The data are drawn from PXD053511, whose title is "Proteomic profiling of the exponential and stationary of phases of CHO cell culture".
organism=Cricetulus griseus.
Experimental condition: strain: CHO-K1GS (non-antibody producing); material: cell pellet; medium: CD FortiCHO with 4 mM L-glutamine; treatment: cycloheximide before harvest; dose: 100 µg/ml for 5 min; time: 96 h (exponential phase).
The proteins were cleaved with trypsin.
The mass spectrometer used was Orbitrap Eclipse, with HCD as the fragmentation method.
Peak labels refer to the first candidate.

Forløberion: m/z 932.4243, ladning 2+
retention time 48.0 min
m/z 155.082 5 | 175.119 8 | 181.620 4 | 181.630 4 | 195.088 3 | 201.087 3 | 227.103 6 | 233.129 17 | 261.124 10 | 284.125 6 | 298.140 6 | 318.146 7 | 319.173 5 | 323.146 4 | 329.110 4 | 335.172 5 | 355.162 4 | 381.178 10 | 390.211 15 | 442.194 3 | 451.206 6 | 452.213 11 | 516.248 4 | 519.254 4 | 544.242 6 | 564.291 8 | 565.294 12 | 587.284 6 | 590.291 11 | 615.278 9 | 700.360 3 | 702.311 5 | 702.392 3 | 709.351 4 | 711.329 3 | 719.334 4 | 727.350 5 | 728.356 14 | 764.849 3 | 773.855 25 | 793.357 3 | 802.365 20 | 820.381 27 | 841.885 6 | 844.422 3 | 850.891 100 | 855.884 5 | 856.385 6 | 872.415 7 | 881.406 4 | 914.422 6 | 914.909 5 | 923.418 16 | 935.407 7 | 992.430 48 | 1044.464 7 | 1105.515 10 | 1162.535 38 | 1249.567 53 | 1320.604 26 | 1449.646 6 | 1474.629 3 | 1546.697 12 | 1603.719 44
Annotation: 175.119 -> y1 +R; 319.173 -> y3 +GS; 390.211 -> y4 +A; 519.254 -> y5 +E; 590.291 -> y6 +A; 719.334 -> y7 +E; 820.381 -> y8 +T; 935.407 -> y9 +D; 992.430 -> y10 +G; 1105.515 -> y11 +L; 1162.535 -> y12 +G; 1249.567 -> y13 +S; 1320.604 -> y14 +A; 1449.646 -> y15 +E; 1546.697 -> y16 +P; 773.855 -> y16^2; 1603.719 -> y17 +G; 802.365 -> y17^2; 850.891 -> y18^2 +P; 261.124 -> b2 +YP; 318.146 -> b3 +G; 544.242 -> b5 +PE; 615.278 -> b6 +A; 702.311 -> b7 +S; 872.415 -> b9 +GL; 1044.464 -> b11 +GD; 1474.629 -> b15; 764.849 -> y16-H2O^2; 793.357 -> y17-H2O^2; 841.885 -> y18-H2O^2; 233.129 -> a2; 516.248 -> a5; 587.284 -> a6; 844.422 -> a9; 923.418 -> p-H2O^2; 155.082 -> int(PG); 201.087 -> int(EA); 227.103 -> int(PE); 284.125 -> int(GPE); 298.140 -> int(PEA); 355.162 -> int(GPEA); 381.178 -> int(PGPE); 442.194 -> int(PEASG); 452.213 -> int(PGPEA)
Peptide matches:
* YPGPEASGLGDTEAEAGSR: high, 99%
Modified residues: none; Formula: C77H118N22O32; Theoretical neutral mass: 1862.8282 Da; Precursor mass error: +3.1 ppm; Share of listed intensity explained: 85%; Bonds covered: 17 of 18; Protein match: ATP-dependent RNA helicase (Ddx51, A0A3L7HMZ7); Observed mass: 1862.834 Da; Order taken from the database: G17-S18